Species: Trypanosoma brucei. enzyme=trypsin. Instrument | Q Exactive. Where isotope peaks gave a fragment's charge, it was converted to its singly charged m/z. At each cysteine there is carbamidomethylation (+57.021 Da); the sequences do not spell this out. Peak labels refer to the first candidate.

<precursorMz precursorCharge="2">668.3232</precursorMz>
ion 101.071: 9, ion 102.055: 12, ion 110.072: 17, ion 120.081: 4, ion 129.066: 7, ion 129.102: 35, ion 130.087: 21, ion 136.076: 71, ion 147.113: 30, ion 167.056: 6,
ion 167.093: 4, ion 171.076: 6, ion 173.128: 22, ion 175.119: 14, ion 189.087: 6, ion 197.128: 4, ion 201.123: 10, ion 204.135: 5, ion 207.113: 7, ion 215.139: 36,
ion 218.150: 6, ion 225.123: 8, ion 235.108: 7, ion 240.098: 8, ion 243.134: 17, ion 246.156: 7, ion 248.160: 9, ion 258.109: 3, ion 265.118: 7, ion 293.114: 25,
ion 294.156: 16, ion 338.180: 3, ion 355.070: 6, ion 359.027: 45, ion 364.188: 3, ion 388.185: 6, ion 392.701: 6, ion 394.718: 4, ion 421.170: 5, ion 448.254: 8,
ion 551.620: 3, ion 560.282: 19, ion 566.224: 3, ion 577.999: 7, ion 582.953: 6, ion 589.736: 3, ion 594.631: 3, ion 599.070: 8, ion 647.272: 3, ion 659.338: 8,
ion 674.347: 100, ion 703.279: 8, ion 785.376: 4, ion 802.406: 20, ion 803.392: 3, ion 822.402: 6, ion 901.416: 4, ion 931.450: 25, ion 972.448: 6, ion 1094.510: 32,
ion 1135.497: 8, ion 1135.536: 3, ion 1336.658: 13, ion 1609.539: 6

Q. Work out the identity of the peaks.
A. 110.072 = Imm-H | 129.102 = y1-H2O | 130.087 = y1-NH3 | 136.076 = Imm-Y | 147.113 = y1 | 173.128 = a2 | 201.123 = b2 | 204.135 = y2 | 364.188 = b3 | 388.185 = y4-H2O | 566.224 = y5 | 703.279 = y6 | 901.416 = y8 | 972.448 = y9 | 1135.536 = y10

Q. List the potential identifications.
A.
1. SLYAVVHCSDGK (0.99)

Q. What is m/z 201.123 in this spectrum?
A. It is b2 at m/z 201.123: the first 2 residues (SL), charge 1+.

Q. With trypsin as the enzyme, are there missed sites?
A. None.

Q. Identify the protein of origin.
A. Uncharacterized protein (Tb07.30D13.320, Q57TY3), residues 20 to 31.

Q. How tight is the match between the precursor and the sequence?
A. Theory gives m/z 668.3217; the error is then +2.2 ppm.